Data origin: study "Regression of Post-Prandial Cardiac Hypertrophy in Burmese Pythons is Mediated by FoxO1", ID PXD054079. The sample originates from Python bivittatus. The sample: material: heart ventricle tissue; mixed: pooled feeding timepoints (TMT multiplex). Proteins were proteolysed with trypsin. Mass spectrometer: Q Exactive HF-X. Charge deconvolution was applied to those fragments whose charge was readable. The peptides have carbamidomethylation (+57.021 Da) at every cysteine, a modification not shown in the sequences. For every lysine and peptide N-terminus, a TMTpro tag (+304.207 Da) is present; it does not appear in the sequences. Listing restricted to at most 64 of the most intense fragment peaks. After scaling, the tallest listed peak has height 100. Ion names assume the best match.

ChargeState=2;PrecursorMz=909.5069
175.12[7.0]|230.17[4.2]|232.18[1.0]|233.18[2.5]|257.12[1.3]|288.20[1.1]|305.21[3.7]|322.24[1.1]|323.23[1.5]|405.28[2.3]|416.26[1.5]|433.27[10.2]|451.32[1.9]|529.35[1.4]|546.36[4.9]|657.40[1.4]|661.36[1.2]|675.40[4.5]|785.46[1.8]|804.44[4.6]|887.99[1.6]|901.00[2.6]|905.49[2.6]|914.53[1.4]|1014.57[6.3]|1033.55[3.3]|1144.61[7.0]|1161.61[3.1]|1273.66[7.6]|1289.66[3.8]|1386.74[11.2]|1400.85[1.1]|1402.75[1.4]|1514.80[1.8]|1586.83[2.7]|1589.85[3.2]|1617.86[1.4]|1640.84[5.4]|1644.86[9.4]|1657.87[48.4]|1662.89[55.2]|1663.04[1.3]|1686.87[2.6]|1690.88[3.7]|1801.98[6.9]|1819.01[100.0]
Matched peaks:
175.12  y1+
288.20  y2+
305.21  whole tag
405.28  a1+
416.26  y3+
433.27  b1+
529.35  y4+
546.36  b2+
657.40  y5+
675.40  b3+
785.46  y6+
804.44  b4+
905.49  b5+
1014.57  y8+
1033.55  b6+
1161.61  b7+
1289.66  b8+
1402.75  b9+
Interpretation: QLEETQQQLQLR, 99%
Modified residues: only the fixed ones
Precursor error: +1.4 ppm
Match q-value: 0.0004
Protein: Unconventional myosin-XVIIIb (MYO18B, A0A9F3QTZ1)
Organism: Python bivittatus
Residues whose order the peaks leave open: none